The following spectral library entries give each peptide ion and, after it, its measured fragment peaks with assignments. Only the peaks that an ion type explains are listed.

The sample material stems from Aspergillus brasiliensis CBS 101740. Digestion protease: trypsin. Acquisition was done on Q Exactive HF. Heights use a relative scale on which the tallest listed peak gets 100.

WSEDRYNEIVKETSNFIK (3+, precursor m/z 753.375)
- [159.091 80] imm. W
- [228.170 11] internal VK
- [246.126 7] a2
- [260.197 18] y2
- [407.264 7] y3
- [475.248 7] y8-NH3²⁺
- [483.768 15] y8²⁺
- [532.210 19] b8-NH3²⁺
- [540.720 25] b8²⁺
- [709.383 22] y6
- [747.697 9] precursor-NH3³⁺
- [775.364 14] b12²⁺
- [775.869 19] b12²⁺ 13C
- [820.413 18] y7-H2O
- [838.429 69] y7
- [917.919 9] b15-NH3²⁺
- [926.423 24] b15²⁺
- [951.392 10] b7
- [966.524 64] y8
- [999.961 11] b16²⁺
- [1036.515 19] y17²⁺
- [1063.412 11] b8-NH3
- [1065.593 29] y9
- [1080.436 100] b8
- [1275.552 10] b10-NH3
- [1292.589 67] b10
Reliability: very strong, 99%

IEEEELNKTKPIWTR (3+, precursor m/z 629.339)
- [175.119 20] y1
- [215.138 80] a2
- [241.081 17] internal EE-H2O
- [243.133 41] b2
- [259.092 15] internal EE
- [336.695 10] y5²⁺
- [370.122 9] internal EEE-H2O
- [388.135 11] internal EEE
- [462.245 9] y3
- [572.336 11] y9²⁺
- [672.381 100] y5
- [693.395 17] y11²⁺
- [748.910 7] y12-H2O²⁺
- [749.396 11] y12-NH3²⁺
- [757.911 26] y12²⁺
- [800.474 21] y6
- [813.428 29] y13-H2O²⁺
- [822.440 74] y13²⁺
- [877.956 16] y14-H2O²⁺
- [878.446 22] y14-NH3²⁺
- [886.960 45] y14²⁺
- [901.521 37] y7
- [1029.615 13] y8
- [1143.656 16] y9
Reliability: very strong, 99%

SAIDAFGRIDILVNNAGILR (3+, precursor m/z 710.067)
- [159.076 26] b2
- [175.119 26] y1
- [458.309 30] y4
- [529.343 25] y5
- [643.390 24] y6
- [740.409 15] y7-NH3
- [757.430 100] y7
- [762.451 13] y14²⁺
- [827.478 9] y15-NH3²⁺
- [835.985 32] y15²⁺
- [839.479 15] y8-NH3
- [856.495 59] y8
- [871.507 43] y16²⁺
- [920.506 25] y17-NH3²⁺
- [929.022 91] y17²⁺
- [969.584 24] y9
- [985.556 27] y18²⁺
- [1046.524 72] b10
- [1159.589 50] b11
- [1197.700 12] y11
- [1272.681 32] b12
Reliability: very strong, 99%

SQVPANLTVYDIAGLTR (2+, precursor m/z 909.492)
- [141.101 5] internal PA-CO
- [169.097 7] internal PA
- [199.071 6] b2-NH3
- [216.098 100] b2
- [283.140 29] internal PAN
- [315.165 14] b3
- [396.222 11] internal QVPA
- [446.272 7] y4
- [517.307 9] y5
- [596.338 7] internal PANLTV
- [630.390 20] y6
- [743.898 6] y14-NH3²⁺
- [745.419 10] y7
- [752.409 6] y14²⁺
- [801.942 4] y15²⁺
- [1007.552 22] y9
- [1108.589 50] y10
- [1221.667 10] y11
- [1335.715 13] y12
- [1406.759 6] y13
- [1503.814 68] y14
Reliability: very strong, 99%

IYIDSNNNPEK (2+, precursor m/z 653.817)
- [129.103 9] y1-H2O
- [136.076 68] imm. Y
- [147.113 4] y1
- [227.103 5] internal PE
- [229.120 4] internal ID
- [249.160 100] a2
- [277.154 42] b2
- [373.207 23] y3
- [430.170 4] internal SNNN
- [487.251 5] y4
- [601.291 4] y5
- [802.367 21] y7
- [803.351 6] b7-NH3
- [900.363 5] y8-NH3
- [917.392 45] y8
- [1013.456 7] b9-H2O
- [1030.481 45] y9
- [1193.538 8] y10
Reliability: very strong, 99%